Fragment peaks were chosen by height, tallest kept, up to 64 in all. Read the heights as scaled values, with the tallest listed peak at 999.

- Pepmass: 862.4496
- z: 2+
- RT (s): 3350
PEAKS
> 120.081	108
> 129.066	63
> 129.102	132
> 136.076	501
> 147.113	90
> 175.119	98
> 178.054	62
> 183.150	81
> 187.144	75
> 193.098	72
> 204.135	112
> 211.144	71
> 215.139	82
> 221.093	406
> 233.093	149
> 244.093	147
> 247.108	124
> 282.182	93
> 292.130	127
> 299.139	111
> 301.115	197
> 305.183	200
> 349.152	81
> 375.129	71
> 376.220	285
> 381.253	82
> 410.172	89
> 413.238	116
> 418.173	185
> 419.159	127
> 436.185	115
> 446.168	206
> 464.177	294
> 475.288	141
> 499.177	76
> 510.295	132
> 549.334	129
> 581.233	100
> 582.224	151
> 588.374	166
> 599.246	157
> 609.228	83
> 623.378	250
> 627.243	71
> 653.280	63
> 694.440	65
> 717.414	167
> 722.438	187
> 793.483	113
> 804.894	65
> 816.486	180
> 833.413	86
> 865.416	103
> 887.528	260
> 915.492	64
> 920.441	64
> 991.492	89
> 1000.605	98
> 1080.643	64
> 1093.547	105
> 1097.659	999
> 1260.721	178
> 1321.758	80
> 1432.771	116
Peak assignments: y1 = 147.113; y2 = 204.135; y3 = 305.183; y4 = 376.220; y5 = 475.288; y6 = 588.374; y7 = 717.414; y8 = 816.486; y9 = 887.528; y10 = 1000.605; y11 = 1097.659; y11²⁺ = 549.334; y12 = 1260.721; y14 = 1432.771; b2 = 221.093; b3 = 292.130; b4 = 349.152; b5 = 464.177; b6 = 627.243; y1-H2O = 129.102; y11-NH3 = 1080.643; b5-H2O = 446.168; b6-H2O = 609.228; a2 = 193.098; a5 = 436.185; a6 = 599.246; internal GA = 129.066; internal PL-CO = 183.150; internal PL = 211.144; internal AGD = 244.093; internal PLA = 282.182; internal GAGD = 301.115; internal PLAV = 381.253; internal LAVE = 413.238; internal PLAVE = 510.295; internal PLAVEL = 623.378; immonium Y = 136.076
Leading candidate: YGAGDYPLAVELVATGK
How sure: near certain, 99%
Modified residues: none
Chemical formula: C79H122N18O25
Calculated monoisotopic mass: 1722.8829 Da
Mass error: +1.0 ppm
Share of listed intensity explained: 71%
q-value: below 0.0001
Taxon: Gibberella zeae
Observed mass: 1722.885 Da
Residues whose order the peaks leave open: Y1-G2

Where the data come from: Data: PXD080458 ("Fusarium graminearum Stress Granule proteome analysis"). Sample species: Fusarium graminearum. The sample: extract: stress granule-enriched fraction. For digestion, trypsin was used. Instrument = Q Exactive.